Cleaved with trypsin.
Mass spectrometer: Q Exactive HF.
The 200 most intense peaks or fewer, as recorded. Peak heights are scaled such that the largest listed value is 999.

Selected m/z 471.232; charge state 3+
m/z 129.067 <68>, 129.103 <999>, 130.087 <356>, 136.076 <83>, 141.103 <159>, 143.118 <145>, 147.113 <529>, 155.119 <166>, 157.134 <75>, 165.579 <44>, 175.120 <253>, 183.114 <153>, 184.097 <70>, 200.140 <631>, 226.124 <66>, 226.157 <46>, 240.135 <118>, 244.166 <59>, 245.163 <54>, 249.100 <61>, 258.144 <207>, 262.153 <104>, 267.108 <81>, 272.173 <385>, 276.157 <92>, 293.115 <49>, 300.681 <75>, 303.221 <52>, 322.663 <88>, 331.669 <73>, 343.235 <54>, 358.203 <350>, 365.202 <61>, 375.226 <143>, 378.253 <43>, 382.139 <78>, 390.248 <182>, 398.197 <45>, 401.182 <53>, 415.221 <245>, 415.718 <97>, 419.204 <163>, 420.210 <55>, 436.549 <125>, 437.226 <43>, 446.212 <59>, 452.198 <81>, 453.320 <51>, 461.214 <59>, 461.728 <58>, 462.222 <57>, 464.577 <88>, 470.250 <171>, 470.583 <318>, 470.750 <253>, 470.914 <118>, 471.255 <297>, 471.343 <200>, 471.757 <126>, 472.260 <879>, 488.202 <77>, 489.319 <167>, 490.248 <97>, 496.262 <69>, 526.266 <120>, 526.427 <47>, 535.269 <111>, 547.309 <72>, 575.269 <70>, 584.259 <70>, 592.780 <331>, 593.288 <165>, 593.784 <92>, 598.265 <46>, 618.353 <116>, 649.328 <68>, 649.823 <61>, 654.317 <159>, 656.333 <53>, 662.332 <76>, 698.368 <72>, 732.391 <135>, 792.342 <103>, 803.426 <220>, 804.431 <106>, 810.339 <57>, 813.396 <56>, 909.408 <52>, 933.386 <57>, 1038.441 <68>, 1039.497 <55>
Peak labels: y1 = 147.113; y2 = 276.157; y3 = 375.226; y4 = 490.248; y5 = 618.353; y6 = 732.391; y7 = 803.426; y9++ = 535.269; y10++ = 592.780; y11++ = 649.328; b8++ = 461.728; y1-H2O = 129.103; y1-NH3 = 130.087; y2-H2O = 258.144; y3-NH3 = 358.203; y9-H2O++ = 526.266; y10-NH3++ = 584.259; a2 = 200.140; int(DEH) = 382.139; y7 13C = 804.431
Matches:
* NIDEHANKDVEK (99%)
Formula: C58H94N18O23
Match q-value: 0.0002
Precursor neutral mass: 1410.674 Da
Residues whose order the peaks leave open: E4-H5